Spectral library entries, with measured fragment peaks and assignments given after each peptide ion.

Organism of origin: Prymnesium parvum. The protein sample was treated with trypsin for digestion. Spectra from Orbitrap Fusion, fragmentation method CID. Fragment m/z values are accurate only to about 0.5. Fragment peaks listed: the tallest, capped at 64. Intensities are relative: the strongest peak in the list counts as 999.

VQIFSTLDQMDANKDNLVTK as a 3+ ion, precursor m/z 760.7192
228.1/107 b2
341.2/96 b3
361.3/14
460.3/15
486.2/13
488.1/17
488.4/14
520.4/29
547.2/20
574.4/14
581.3/57
582.3/28
599.3/82
648.3/13
649.5/21
658.4/25 b6-18
660.3/15
668.3/17
670.4/25
679.0/15
686.4/21
688.8/18
690.3/13
721.7/42
727.8/17
729.5/36
743.0/25
746.3/57 y13^2
748.7/16
749.2/58
751.4/13
751.9/101
802.9/26 y14^2
803.4/20
835.5/55
842.5/22
850.5/16
851.6/16
853.6/47 y15^2
853.9/17
878.5/16
882.4/13
883.5/16
897.0/177 y16^2
897.5/65
904.6/14
922.5/183
943.6/15
969.1/13
970.4/443 y17^2
971.0/205
1001.4/22
1018.1/21 y18-18^2
1018.6/25
1026.7/39
1027.0/999 y18^2
1027.6/353
1028.4/14
1031.5/14
1035.6/95
1040.3/16
1082.4/24
1091.2/18
1346.6/21
How sure: almost certain, 98%

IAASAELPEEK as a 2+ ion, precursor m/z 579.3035
185.0/94 b2
263.0/52
276.0/71 y2
301.2/91
334.2/86
343.2/75 b4
405.1/46 y3
414.1/119 b5
423.1/121
425.3/42
433.2/44
464.1/49
464.5/66
465.7/59
466.2/45
484.2/48 y4-18
485.2/46
487.7/61
497.8/61
501.4/50
502.3/315 y4
503.1/111 y4+i
506.4/44
515.3/127 a6
515.8/72
519.6/57
522.9/53
523.3/53
529.6/49
530.3/62
534.5/52
542.0/43
543.3/110 b6
547.3/61
548.2/42
551.4/81
552.8/43
557.7/54
561.2/203
561.8/124
562.1/56
570.2/680
570.7/999 precursor-18^2
571.4/50
573.3/70
594.3/58
615.3/129 y5
616.4/73
642.5/68
656.4/265 b7
657.2/54 b7+i
684.5/62
695.2/57
695.5/75
744.5/246 y6
745.3/83 y6+i
815.2/57
816.4/79
858.4/91
902.4/67 y8
903.5/58
973.5/296 y9
974.6/126 y9+i
984.4/60
How sure: almost certain, 99%